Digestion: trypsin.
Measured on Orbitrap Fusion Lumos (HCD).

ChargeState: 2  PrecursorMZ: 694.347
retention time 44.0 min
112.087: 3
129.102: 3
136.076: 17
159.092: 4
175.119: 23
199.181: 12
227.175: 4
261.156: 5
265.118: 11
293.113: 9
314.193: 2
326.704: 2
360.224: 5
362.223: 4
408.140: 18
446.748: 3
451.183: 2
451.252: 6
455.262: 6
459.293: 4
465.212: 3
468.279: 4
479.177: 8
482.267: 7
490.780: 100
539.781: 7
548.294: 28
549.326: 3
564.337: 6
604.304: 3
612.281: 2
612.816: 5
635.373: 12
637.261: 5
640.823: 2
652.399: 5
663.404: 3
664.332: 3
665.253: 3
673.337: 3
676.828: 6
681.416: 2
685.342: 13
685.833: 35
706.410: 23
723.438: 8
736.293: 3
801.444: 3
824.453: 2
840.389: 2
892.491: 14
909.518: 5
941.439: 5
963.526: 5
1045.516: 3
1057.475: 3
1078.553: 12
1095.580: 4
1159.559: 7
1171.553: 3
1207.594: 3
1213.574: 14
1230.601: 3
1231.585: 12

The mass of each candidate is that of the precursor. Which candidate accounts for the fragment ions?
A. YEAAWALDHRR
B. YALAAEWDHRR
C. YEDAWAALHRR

C, i.e. YEDAWAALHRR. Compare the matched b and y ions: 8 for A, 5 for B and 19 for C.

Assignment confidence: almost certain
Annotated peaks: R-NH3 immonium = 112.09; Y immonium = 136.08; W immonium = 159.09; y1 = 175.12; a2 = 265.12; b2 = 293.11; y2-NH3 = 314.19; y5++ = 326.70; y6++ = 362.22; b3 = 408.14; y7-NH3++ = 446.75; a4 = 451.18; y3-NH3 = 451.25; y7++ = 455.26; y3 = 468.28; b4 = 479.18; y8-NH3++ = 482.27; y8++ = 490.78; y9-NH3++ = 539.78; y9++ = 548.29; y4-NH3 = 564.34; y10-NH3++ = 604.30; y10++ = 612.82; y5-NH3 = 635.37; a5 = 637.26; y5 = 652.40; b5 = 665.25; precursor-H2O++ = 685.34; precursor-NH3++ = 685.83; y6-NH3 = 706.41; y6 = 723.44; b6 = 736.29; y7-NH3 = 892.49; y7 = 909.52; y8-NH3 = 963.53; b9 = 1057.48; y9-NH3 = 1078.55; y9 = 1095.58; y10-NH3 = 1207.59; b10 = 1213.57